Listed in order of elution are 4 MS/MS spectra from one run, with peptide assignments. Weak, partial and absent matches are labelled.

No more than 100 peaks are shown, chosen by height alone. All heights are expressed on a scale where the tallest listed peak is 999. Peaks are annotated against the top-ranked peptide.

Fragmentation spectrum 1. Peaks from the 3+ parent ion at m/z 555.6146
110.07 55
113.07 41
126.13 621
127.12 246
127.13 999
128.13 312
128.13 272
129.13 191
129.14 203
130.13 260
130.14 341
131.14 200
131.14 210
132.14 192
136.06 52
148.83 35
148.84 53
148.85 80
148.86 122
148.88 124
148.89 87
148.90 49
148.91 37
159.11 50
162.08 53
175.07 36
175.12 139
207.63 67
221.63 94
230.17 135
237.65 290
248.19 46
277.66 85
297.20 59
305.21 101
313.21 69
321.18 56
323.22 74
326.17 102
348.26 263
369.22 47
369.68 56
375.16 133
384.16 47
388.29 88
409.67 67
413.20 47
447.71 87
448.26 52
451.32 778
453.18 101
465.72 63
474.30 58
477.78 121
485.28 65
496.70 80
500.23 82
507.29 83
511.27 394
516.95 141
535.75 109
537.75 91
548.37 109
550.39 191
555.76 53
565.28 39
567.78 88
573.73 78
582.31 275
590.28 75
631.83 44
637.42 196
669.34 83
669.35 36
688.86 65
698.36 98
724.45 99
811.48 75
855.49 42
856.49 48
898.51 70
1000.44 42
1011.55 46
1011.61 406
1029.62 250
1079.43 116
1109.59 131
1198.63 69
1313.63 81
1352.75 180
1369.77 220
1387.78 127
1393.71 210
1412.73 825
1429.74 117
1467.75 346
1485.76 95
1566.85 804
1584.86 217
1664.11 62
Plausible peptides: no peptide assigned

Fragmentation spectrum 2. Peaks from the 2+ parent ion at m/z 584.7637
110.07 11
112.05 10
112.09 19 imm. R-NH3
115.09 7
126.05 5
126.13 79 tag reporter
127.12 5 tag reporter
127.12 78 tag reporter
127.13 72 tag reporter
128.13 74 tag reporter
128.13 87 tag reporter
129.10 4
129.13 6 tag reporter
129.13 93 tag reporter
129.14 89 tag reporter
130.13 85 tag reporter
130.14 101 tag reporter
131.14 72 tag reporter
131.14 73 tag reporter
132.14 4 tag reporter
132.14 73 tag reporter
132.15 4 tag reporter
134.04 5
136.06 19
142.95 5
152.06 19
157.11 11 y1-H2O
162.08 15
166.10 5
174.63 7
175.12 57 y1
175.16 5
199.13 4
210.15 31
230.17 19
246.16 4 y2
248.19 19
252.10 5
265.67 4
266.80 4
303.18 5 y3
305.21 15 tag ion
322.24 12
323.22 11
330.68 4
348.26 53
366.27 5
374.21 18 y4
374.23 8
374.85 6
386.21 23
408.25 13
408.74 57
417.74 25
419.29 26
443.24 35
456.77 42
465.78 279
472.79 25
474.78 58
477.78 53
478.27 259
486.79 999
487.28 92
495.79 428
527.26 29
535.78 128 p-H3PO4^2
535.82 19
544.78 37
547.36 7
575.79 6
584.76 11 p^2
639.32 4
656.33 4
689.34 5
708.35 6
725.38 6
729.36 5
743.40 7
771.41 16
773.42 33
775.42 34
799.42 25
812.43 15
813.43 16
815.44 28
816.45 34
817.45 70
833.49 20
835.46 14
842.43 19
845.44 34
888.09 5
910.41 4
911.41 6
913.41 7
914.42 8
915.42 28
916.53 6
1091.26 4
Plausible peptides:
1) [+304.2071]-S[+79.9663]S[+79.9663]RAGAR	25%
2) anything else	75%

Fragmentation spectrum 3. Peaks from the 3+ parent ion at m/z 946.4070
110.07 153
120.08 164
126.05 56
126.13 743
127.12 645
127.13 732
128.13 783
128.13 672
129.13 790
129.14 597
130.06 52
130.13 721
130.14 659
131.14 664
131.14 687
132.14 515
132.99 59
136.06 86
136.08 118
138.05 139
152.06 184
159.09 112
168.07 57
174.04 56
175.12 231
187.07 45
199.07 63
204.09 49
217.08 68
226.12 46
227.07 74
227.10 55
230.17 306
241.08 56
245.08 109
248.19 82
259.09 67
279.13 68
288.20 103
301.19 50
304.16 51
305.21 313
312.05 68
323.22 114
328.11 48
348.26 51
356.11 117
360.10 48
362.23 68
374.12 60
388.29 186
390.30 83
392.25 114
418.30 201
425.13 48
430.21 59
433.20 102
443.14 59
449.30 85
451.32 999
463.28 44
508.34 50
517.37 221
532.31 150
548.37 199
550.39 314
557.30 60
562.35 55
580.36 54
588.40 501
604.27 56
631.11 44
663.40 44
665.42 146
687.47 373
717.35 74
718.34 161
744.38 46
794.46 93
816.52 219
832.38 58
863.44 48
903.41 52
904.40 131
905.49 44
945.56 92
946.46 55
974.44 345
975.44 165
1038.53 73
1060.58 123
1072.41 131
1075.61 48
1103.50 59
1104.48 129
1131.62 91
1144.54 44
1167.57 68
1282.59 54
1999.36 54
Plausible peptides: unidentified

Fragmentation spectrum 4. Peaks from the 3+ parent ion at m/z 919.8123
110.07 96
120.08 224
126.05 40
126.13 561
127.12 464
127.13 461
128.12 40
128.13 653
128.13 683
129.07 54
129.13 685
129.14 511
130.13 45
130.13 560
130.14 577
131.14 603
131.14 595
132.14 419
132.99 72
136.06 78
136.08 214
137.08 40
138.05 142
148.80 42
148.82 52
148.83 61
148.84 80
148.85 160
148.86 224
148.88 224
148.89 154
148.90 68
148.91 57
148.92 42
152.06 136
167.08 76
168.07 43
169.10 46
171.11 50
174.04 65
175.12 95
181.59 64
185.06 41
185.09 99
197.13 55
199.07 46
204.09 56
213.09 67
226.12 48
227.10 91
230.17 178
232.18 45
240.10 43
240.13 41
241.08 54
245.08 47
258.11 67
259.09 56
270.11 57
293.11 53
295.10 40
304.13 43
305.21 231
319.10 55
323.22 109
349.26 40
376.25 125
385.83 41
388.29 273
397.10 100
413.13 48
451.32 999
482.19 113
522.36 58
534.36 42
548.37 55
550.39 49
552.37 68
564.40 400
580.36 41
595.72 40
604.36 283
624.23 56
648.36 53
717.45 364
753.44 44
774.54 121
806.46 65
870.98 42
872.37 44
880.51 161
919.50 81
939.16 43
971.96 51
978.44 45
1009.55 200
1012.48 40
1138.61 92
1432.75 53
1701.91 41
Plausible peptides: unknown

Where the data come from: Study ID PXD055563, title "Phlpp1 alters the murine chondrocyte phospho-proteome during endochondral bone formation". Material from Mus musculus was analysed. Recorded for this sample: material: chondrocytes; extract: phosphopeptide enriched (Fe-NTA); fraction: 10. Proteolysis was carried out with trypsin. The measurements were made on Orbitrap Fusion Lumos.